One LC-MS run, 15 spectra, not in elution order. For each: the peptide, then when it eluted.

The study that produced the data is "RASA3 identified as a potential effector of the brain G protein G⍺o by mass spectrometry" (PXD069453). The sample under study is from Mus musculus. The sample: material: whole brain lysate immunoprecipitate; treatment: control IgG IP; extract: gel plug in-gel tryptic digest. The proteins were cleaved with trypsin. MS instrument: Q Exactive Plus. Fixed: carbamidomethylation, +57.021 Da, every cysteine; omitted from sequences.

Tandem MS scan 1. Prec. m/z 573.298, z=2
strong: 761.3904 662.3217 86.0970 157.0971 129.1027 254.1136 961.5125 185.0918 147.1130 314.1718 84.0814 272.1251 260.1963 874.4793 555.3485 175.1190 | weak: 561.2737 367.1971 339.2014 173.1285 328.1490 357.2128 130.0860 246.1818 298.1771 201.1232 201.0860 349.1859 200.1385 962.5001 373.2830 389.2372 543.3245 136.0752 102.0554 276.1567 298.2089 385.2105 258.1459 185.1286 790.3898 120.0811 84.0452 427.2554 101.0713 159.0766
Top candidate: SPSIVTSNQGR
Assignment confidence: 99%
Identified fragments:
| m/z | ion |
|---|---|
| 84.0452 | Imm-Q-NH3 |
| 86.0970 | Imm-L/I |
| 101.0713 | Imm-Q |
| 157.0971 | a2 |
| 173.1285 | internal SI-CO |
| 175.1190 | y1 |
| 185.0918 | b2 |
| 201.1232 | internal SI |
| 254.1136 | b3-H2O |
| 272.1251 | b3 |
| 298.1771 | internal PSI |
| 357.2128 | a4 |
| 367.1971 | b4-H2O |
| 385.2105 | b4 |
| 561.2737 | y5 |
| 662.3217 | y6 |
| 761.3904 | y7 |
| 874.4793 | y8 |
| 961.5125 | y9 |
RT (min): 41.8

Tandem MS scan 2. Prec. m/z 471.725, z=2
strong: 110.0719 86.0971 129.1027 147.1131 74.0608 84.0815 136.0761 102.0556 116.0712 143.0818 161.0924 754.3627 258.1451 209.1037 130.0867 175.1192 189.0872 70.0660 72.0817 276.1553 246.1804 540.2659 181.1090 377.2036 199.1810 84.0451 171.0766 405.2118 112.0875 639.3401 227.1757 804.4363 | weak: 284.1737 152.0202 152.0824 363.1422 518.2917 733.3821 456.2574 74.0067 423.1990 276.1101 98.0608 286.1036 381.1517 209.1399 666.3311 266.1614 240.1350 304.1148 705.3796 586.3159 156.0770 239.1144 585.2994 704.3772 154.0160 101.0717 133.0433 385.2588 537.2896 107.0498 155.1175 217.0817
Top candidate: STDVYTEK
Assignment confidence: 99%
Identified fragments:
| m/z | ion |
|---|---|
| 72.0817 | Imm-V |
| 74.0608 | Imm-T |
| 84.0451 | Imm-E-H2O |
| 84.0815 | Imm-K-NH3 |
| 102.0556 | Imm-E |
| 129.1027 | y1-H2O |
| 130.0867 | y1-NH3 |
| 136.0761 | Imm-Y |
| 147.1131 | y1 |
| 161.0924 | a2 |
| 171.0766 | b2-H2O |
| 189.0872 | b2 |
| 258.1451 | y2-H2O |
| 276.1553 | y2 |
| 286.1036 | b3-H2O |
| 304.1148 | b3 |
| 377.2036 | y3 |
| 540.2659 | y4 |
| 639.3401 | y5 |
| 754.3627 | y6 |
RT (min): 32.4

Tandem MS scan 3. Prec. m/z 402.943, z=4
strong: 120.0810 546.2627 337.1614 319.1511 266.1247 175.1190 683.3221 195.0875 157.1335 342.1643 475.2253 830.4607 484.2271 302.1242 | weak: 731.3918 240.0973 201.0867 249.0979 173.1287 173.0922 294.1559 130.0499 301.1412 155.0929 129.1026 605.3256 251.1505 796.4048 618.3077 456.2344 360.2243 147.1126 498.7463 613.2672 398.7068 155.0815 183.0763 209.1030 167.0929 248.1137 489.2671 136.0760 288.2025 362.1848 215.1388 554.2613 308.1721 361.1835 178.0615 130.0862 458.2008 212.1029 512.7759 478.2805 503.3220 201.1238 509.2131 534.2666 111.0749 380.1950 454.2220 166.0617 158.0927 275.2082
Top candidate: HQAFEAELHANADR
Assignment confidence: 99%
Identified fragments:
| m/z | ion |
|---|---|
| 120.0810 | Imm-F |
| 158.0927 | y1-NH3 |
| 173.0922 | internal EA-CO |
| 175.1190 | y1 |
| 183.0763 | internal EA-H2O |
| 201.0867 | internal EA |
| 209.1030 | internal HA |
| 248.1137 | b2-H2O |
| 249.0979 | b2-NH3 |
| 251.1505 | internal LH |
| 266.1247 | b2 |
| 319.1511 | b3-H2O |
| 337.1614 | b3 |
| 342.1643 | y6(2+) |
| 361.1835 | y3 |
| 362.1848 | internal ELH-H2O |
| 380.1950 | internal ELH |
| 398.7068 | y7(2+) |
| 454.2220 | y8-H2O(2+) |
| 456.2344 | a4 |
| 458.2008 | y4-NH3 |
| 475.2253 | y4 |
| 484.2271 | b4 |
| 498.7463 | y9(2+) |
| 546.2627 | y5 |
| 554.2613 | y10-H2O(2+) |
| 613.2672 | b5 |
| 683.3221 | y6 |
| 796.4048 | y7 |
RT (min): 57.1

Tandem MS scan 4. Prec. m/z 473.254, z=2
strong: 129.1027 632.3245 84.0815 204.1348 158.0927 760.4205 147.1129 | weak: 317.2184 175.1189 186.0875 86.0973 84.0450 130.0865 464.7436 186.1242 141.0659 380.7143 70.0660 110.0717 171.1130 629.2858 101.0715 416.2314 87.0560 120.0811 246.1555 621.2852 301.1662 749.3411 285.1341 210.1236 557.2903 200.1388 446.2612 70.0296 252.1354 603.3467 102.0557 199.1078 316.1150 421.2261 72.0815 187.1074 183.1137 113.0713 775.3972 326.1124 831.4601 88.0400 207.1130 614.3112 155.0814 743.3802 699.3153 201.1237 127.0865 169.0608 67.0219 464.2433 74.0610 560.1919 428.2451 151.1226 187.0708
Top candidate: NAKGEELGK
Assignment confidence: 99%
Identified fragments:
| m/z | ion |
|---|---|
| 84.0450 | Imm-E-H2O |
| 84.0815 | Imm-K-NH3 |
| 86.0973 | Imm-L/I |
| 87.0560 | a1 |
| 102.0557 | Imm-E |
| 129.1027 | y1-H2O |
| 130.0865 | y1-NH3 |
| 147.1129 | y1 |
| 158.0927 | a2 |
| 169.0608 | b2-NH3 |
| 171.1130 | internal LG |
| 186.0875 | b2 |
| 186.1242 | y2-H2O |
| 187.0708 | internal GE |
| 187.1074 | y2-NH3 |
| 200.1388 | internal AK |
| 204.1348 | y2 |
| 316.1150 | internal GEE |
| 317.2184 | y3 |
| 380.7143 | y7(2+) |
| 416.2314 | y8(2+) |
| 446.2612 | y4 |
| 464.7436 | prec-NH3(2+) |
| 557.2903 | y5-H2O |
| 614.3112 | y6-H2O |
| 629.2858 | b6 |
| 632.3245 | y6 |
| 760.4205 | y7 |
| 831.4601 | y8 |
RT (min): 20.4

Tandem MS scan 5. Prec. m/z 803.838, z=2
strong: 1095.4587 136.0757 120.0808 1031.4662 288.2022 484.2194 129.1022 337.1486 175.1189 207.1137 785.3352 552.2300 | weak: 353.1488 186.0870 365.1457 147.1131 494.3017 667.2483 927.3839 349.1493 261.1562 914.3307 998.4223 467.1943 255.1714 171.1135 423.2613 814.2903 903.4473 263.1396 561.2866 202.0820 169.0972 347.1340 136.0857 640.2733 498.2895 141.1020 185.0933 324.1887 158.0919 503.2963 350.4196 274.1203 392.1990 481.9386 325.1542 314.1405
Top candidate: FSGGYPALM[Oxidation]DCMNK
Assignment confidence: 99%
Identified fragments:
| m/z | ion |
|---|---|
| 120.0808 | Imm-F |
| 129.1022 | y1-H2O |
| 136.0757 | Imm-Y |
| 141.1020 | internal PA-CO |
| 147.1131 | y1 |
| 169.0972 | internal PA |
| 202.0820 | internal SGG |
| 207.1137 | a2 |
| 261.1562 | y2 |
| 274.1203 | b3-H2O |
| 349.1493 | b4 |
| 365.1457 | internal SGGY |
| 392.1990 | y3 |
| 552.2300 | y4 |
| 667.2483 | y5 |
| 814.2903 | y6 |
| 927.3839 | y7 |
| 998.4223 | y8 |
| 1031.4662 | y9-CH4SO |
| 1095.4587 | y9 |
RT (min): 92.3

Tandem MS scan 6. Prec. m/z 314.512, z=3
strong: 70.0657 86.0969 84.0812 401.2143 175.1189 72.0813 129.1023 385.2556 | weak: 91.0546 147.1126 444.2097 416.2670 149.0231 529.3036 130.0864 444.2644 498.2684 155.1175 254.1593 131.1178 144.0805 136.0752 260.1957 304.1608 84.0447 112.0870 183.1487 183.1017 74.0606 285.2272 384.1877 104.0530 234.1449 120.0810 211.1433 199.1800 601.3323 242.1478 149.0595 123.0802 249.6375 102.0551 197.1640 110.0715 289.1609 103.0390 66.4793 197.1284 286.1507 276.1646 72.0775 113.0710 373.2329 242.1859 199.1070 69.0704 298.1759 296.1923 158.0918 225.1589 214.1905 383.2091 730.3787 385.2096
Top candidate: KIMAPPER
Assignment confidence: 99%
Identified fragments:
| m/z | ion |
|---|---|
| 70.0657 | Imm-P |
| 84.0447 | Imm-E-H2O |
| 84.0812 | Imm-K-NH3 |
| 86.0969 | Imm-L/I |
| 102.0551 | Imm-E |
| 104.0530 | Imm-M |
| 112.0870 | Imm-R-NH3 |
| 158.0918 | y1-NH3 |
| 175.1189 | y1 |
| 214.1905 | a2 |
| 225.1589 | b2-NH3 |
| 242.1859 | b2 |
| 249.6375 | y4(2+) |
| 286.1507 | y2-H2O |
| 304.1608 | y2 |
| 384.1877 | y3-NH3 |
| 401.2143 | y3 |
| 416.2670 | a4 |
| 444.2644 | b4 |
| 498.2684 | y4 |
RT (min): 40.0

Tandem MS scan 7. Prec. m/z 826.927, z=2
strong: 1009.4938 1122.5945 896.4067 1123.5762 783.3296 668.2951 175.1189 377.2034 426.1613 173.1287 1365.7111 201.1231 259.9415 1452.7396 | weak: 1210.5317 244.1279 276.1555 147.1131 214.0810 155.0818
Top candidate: VTSSGVLLLDNYTDR
Assignment confidence: 99%
Identified fragments:
| m/z | ion |
|---|---|
| 173.1287 | a2 |
| 175.1189 | y1 |
| 201.1231 | b2 |
| 244.1279 | internal SGV |
| 668.2951 | y5 |
| 783.3296 | y6 |
| 896.4067 | y7 |
| 1009.4938 | y8 |
| 1122.5945 | y9 |
| 1365.7111 | y12 |
| 1452.7396 | y13 |
RT (min): 121.1

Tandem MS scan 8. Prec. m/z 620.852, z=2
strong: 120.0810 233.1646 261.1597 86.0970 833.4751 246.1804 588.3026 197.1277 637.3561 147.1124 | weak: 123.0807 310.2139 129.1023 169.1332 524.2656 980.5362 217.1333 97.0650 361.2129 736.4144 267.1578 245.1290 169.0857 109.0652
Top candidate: LFFPVIYDVK
Assignment confidence: 99%
Identified fragments:
| m/z | ion |
|---|---|
| 86.0970 | Imm-L/I |
| 120.0810 | Imm-F |
| 129.1023 | y1-H2O |
| 147.1124 | y1 |
| 169.1332 | internal PV-CO |
| 197.1277 | internal PV |
| 217.1333 | internal FP-CO |
| 233.1646 | a2 |
| 245.1290 | internal FP |
| 246.1804 | y2 |
| 261.1597 | b2 |
| 310.2139 | internal PVI |
| 361.2129 | y3 |
| 524.2656 | y4 |
| 588.3026 | internal PVIYD |
| 637.3561 | y5 |
| 736.4144 | y6 |
| 833.4751 | y7 |
| 980.5362 | y8 |
RT (min): 156.9

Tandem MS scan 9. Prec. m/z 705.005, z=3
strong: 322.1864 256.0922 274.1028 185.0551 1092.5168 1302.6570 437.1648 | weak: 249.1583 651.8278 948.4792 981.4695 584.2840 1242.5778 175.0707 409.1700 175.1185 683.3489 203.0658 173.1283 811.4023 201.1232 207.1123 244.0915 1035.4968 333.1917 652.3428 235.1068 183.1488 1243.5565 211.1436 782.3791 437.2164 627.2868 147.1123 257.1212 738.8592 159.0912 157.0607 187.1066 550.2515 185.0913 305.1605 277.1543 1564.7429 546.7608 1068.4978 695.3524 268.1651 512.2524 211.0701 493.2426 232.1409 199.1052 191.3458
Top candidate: DSAYISSSPLGSHQVFDFR
Assignment confidence: 99%
Identified fragments:
| m/z | ion |
|---|---|
| 173.1283 | internal IS-CO |
| 175.0707 | a2 |
| 175.1185 | y1 |
| 183.1488 | internal PL-CO |
| 185.0551 | b2-H2O |
| 185.0913 | internal SP |
| 201.1232 | internal IS |
| 203.0658 | b2 |
| 207.1123 | internal AY-CO |
| 211.1436 | internal PL |
| 235.1068 | internal AY |
| 249.1583 | internal YI-CO |
| 256.0922 | b3-H2O |
| 268.1651 | internal PLG |
| 274.1028 | b3 |
| 277.1543 | internal YI |
| 305.1605 | y2-NH3 |
| 322.1864 | y2 |
| 409.1700 | a4 |
| 437.1648 | b4 |
| 437.2164 | y3 |
| 546.7608 | y9(2+) |
| 550.2515 | b5 |
| 584.2840 | y4 |
| 651.8278 | y11(2+) |
| 683.3489 | y5 |
| 695.3524 | y12(2+) |
| 738.8592 | y13(2+) |
| 782.3791 | y14(2+) |
| 811.4023 | y6 |
| 948.4792 | y7 |
| 1035.4968 | y8 |
| 1092.5168 | y9 |
| 1302.6570 | y11 |
RT (min): 130.2

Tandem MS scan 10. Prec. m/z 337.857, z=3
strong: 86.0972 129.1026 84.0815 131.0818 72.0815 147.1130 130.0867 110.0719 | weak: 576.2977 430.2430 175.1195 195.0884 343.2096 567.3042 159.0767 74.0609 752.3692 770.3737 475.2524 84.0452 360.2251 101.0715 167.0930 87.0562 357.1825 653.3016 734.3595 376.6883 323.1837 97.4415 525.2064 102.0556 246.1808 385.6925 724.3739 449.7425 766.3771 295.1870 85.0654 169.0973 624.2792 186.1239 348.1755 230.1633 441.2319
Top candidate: LKGHTDNVK
Assignment confidence: 99%
Identified fragments:
| m/z | ion |
|---|---|
| 72.0815 | Imm-V |
| 74.0609 | y1(2+) |
| 84.0815 | Imm-K-NH3 |
| 86.0972 | Imm-L/I |
| 87.0562 | Imm-N |
| 110.0719 | Imm-H |
| 129.1026 | y1-H2O |
| 130.0867 | y1-NH3 |
| 147.1130 | y1 |
| 167.0930 | internal GH-CO |
| 186.1239 | internal KG |
| 195.0884 | internal GH |
| 246.1808 | y2 |
| 323.1837 | internal KGH |
| 348.1755 | y6-H2O(2+) |
| 357.1825 | y6(2+) |
| 360.2251 | y3 |
| 376.6883 | y7-H2O(2+) |
| 385.6925 | y7(2+) |
| 441.2319 | y8-NH3(2+) |
| 449.7425 | y8(2+) |
| 475.2524 | y4 |
| 576.2977 | y5 |
| 752.3692 | y7-H2O |
| 766.3771 | b7 |
| 770.3737 | y7 |
RT (min): 16.1

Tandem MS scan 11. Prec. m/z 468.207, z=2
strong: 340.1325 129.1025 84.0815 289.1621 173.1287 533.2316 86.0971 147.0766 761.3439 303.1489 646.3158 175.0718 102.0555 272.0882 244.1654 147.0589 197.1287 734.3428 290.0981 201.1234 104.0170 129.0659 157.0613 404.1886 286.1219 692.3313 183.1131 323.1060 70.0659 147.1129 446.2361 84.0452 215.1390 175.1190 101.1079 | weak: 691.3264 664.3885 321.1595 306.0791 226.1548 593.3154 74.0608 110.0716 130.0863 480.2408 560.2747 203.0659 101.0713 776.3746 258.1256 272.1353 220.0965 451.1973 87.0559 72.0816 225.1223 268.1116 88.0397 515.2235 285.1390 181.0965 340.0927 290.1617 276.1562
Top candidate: SSDLEDNR
Assignment confidence: 99%
Identified fragments:
| m/z | ion |
|---|---|
| 84.0452 | Imm-E-H2O |
| 86.0971 | Imm-L/I |
| 87.0559 | Imm-N |
| 88.0397 | Imm-D |
| 102.0555 | Imm-E |
| 147.0766 | a2 |
| 157.0613 | b2-H2O |
| 175.0718 | b2 |
| 175.1190 | y1 |
| 272.0882 | b3-H2O |
| 272.1353 | y2-NH3 |
| 289.1621 | y2 |
| 290.0981 | b3 |
| 404.1886 | y3 |
| 515.2235 | y4-H2O |
| 533.2316 | y4 |
| 646.3158 | y5 |
| 761.3439 | y6 |
RT (min): 26.0

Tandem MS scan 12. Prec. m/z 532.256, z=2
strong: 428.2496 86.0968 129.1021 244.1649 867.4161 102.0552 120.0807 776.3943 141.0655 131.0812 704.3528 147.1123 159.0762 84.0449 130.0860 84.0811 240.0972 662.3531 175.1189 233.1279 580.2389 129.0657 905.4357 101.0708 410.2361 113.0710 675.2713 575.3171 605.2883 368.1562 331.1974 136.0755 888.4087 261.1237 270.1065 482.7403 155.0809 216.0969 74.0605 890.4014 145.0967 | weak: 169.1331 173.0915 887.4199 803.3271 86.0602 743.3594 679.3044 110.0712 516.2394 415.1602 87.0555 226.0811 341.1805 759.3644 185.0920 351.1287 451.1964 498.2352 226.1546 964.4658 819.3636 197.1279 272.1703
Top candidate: GTENSFPSPK
Assignment confidence: 99%
Identified fragments:
| m/z | ion |
|---|---|
| 74.0605 | Imm-T |
| 84.0449 | Imm-E-H2O |
| 84.0811 | Imm-K-NH3 |
| 87.0555 | Imm-N |
| 102.0552 | Imm-E |
| 120.0807 | Imm-F |
| 129.1021 | y1-H2O |
| 130.0860 | y1-NH3 |
| 131.0812 | a2 |
| 141.0655 | b2-H2O |
| 147.1123 | y1 |
| 159.0762 | b2 |
| 185.0920 | internal PS |
| 226.1546 | y2-H2O |
| 244.1649 | y2 |
| 270.1065 | b3-H2O |
| 331.1974 | y3 |
| 410.2361 | y4-H2O |
| 428.2496 | y4 |
| 575.3171 | y5 |
| 662.3531 | y6 |
| 759.3644 | y7-NH3 |
| 776.3943 | y7 |
| 803.3271 | b8-NH3 |
| 887.4199 | y8-H2O |
| 888.4087 | y8-NH3 |
| 905.4357 | y8 |
RT (min): 50.8

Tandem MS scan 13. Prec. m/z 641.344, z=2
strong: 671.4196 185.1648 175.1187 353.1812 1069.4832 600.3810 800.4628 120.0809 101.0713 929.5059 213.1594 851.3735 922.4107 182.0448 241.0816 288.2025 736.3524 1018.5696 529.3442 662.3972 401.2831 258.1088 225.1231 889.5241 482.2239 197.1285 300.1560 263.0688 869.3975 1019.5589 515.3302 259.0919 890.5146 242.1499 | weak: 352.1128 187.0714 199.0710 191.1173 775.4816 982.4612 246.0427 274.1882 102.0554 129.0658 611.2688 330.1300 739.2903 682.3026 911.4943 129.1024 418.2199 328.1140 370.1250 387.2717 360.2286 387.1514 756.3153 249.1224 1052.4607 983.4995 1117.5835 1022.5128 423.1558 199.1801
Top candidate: [Gln->pyro-Glu]-QLQEEAAQLIR
Assignment confidence: 99%
Identified fragments:
| m/z | ion |
|---|---|
| 101.0713 | Imm-Q |
| 102.0554 | Imm-E |
| 175.1187 | y1 |
| 197.1285 | a2 |
| 225.1231 | b2 |
| 288.2025 | y2 |
| 330.1300 | internal EEA |
| 353.1812 | b3 |
| 387.1514 | internal QEE |
| 401.2831 | y3 |
| 482.2239 | b4 |
| 529.3442 | y4 |
| 600.3810 | y5 |
| 611.2688 | b5 |
| 671.4196 | y6 |
| 682.3026 | b6 |
| 800.4628 | y7 |
| 911.4943 | y8-H2O |
| 929.5059 | y8 |
RT (min): 134.8

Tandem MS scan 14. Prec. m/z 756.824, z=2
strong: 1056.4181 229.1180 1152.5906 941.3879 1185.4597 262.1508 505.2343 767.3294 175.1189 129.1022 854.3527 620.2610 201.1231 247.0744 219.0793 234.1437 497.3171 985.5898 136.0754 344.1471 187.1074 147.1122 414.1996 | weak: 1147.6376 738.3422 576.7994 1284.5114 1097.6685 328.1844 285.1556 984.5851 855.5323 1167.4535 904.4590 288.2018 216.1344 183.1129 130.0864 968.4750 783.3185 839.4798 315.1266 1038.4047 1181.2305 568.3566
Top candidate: LDVEDSSFDQDSR
Assignment confidence: 99%
Identified fragments:
| m/z | ion |
|---|---|
| 175.1189 | y1 |
| 201.1231 | a2 |
| 229.1180 | b2 |
| 262.1508 | y2 |
| 328.1844 | b3 |
| 505.2343 | y4 |
| 620.2610 | y5 |
| 767.3294 | y6 |
| 854.3527 | y7 |
| 941.3879 | y8 |
| 1038.4047 | y9-H2O |
| 1056.4181 | y9 |
| 1167.4535 | y10-H2O |
| 1185.4597 | y10 |
| 1284.5114 | y11 |
RT (min): 74.5

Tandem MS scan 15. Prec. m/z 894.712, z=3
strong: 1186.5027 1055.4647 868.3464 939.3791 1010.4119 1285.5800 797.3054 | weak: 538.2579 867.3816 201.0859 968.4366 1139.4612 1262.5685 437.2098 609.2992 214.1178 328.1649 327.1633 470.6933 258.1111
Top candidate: HDNEETAAAAEGSNVMSTEEATFDR
Assignment confidence: 99%
Identified fragments:
| m/z | ion |
|---|---|
| 201.0859 | internal AE |
| 214.1178 | internal NV |
| 437.2098 | y3 |
| 538.2579 | y4 |
| 609.2992 | y5 |
| 797.3054 | b7 |
| 867.3816 | y7 |
| 868.3464 | b8 |
| 939.3791 | b9 |
| 968.4366 | y8 |
| 1010.4119 | b10 |
| 1055.4647 | y9 |
| 1139.4612 | b11 |
| 1186.5027 | y10 |
| 1285.5800 | y11 |
RT (min): 106.7